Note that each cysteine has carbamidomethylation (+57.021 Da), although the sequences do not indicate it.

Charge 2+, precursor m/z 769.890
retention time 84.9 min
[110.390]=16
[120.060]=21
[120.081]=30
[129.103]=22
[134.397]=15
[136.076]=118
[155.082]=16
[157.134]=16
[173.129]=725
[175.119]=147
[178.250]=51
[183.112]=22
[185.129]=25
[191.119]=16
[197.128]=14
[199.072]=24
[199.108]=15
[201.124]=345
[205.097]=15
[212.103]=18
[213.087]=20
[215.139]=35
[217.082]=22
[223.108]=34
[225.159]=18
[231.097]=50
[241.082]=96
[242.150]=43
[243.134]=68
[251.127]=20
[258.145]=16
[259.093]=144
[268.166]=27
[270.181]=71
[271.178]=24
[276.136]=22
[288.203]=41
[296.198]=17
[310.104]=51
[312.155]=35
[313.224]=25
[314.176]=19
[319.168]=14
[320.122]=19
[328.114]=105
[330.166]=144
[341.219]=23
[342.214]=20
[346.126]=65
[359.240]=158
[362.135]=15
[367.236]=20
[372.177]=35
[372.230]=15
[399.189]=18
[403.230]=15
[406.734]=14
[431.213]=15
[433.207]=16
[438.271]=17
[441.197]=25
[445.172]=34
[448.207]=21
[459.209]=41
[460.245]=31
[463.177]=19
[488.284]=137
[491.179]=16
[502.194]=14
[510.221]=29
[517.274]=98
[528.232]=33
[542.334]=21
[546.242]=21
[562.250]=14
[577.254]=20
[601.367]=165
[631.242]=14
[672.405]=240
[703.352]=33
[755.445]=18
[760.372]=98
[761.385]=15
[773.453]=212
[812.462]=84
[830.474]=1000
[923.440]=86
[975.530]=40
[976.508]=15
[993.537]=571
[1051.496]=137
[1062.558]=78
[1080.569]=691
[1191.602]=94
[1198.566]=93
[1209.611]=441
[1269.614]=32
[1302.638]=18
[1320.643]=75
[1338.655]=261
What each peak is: 136.076 imm(Y) | 157.134 AL-CO internal | 173.129 a2 | 175.119 y1 | 183.112 b2-H2O | 185.129 AL internal | 199.072 ES-H2O internal | 201.124 b2 | 215.139 LE-CO internal | 217.082 ES internal | 231.097 EE-CO internal | 241.082 EE-H2O internal | 243.134 LE internal | 259.093 EE internal | 271.178 y2-NH3 | 288.203 y2 | 312.155 b3-H2O | 328.114 EES-H2O internal | 330.166 b3 | 342.214 y3-NH3 | 346.126 EES internal | 359.240 y3 | 372.177 LEE internal | 406.734 y8-H2O^2 | 431.213 a4 | 441.197 b4-H2O | 459.209 b4 | 488.284 y4 | 528.232 b5-H2O | 546.242 b5 | 601.367 y5 | 672.405 y6 | 755.445 y7-H2O | 773.453 y7 | 812.462 y8-H2O | 830.474 y8 | 975.530 y9-H2O | 976.508 y9-NH3 | 993.537 y9 | 1051.496 b10 | 1062.558 y10-H2O | 1080.569 y10 | 1191.602 y11-H2O | 1209.611 y11 | 1320.643 y12-H2O | 1338.655 y12
Candidate: SLEESYGTALEALR, almost certain, 99%
Modifications: none | Formula: C66H107N17O25 | Matched intensity: 82% | Backbone bonds with an ion: 12 of 13 | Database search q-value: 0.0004 | Protein: Outer membrane protein-like protein (Moth_2342, Q2RG11) | Protein positions: 257-270
Likely co-fragmented peptide: VGLAFGAYGWGGGAQK (2+, m/z 769.89): 270.181 b3 | 341.219 b4 | 403.230 y4 | 517.274 y6 | 703.352 y7 | 760.372 y8 | 923.440 y9 | 1198.566 y12

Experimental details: Species sampled: Moorella thermoacetica ATCC 39073. Proteins were subjected to digestion with trypsin. MS2 spectra: HCD, acquired on Orbitrap Fusion Lumos.